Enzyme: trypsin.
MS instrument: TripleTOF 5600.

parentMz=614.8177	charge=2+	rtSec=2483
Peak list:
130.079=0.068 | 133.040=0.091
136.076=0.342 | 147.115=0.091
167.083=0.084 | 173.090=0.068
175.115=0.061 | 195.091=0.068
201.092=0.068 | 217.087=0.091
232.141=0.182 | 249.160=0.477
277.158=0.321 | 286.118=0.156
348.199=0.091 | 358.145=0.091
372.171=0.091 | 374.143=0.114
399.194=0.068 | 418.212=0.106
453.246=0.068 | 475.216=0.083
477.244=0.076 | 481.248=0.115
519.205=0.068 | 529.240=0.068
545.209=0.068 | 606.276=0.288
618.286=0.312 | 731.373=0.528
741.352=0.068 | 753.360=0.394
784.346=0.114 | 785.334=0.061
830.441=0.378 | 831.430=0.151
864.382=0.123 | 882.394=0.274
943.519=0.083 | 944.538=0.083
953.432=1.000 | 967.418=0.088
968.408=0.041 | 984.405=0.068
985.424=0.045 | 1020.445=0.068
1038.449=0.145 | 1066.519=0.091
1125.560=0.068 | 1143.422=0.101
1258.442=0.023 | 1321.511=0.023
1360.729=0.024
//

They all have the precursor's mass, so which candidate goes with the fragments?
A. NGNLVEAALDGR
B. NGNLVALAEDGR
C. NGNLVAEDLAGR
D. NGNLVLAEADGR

D, NGNLVLAEADGR. Compare the matched b and y ions: 6 for A, 6 for B, 6 for C and 8 for D.

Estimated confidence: 99%
Peak identities: 731.373 y7; 830.441 y8; 618.286 y6; 232.141 y2; 286.118 b3; 481.248 b5-NH3; 418.212 y4; 943.519 y9; 399.194 b4; 529.240 y5-H2O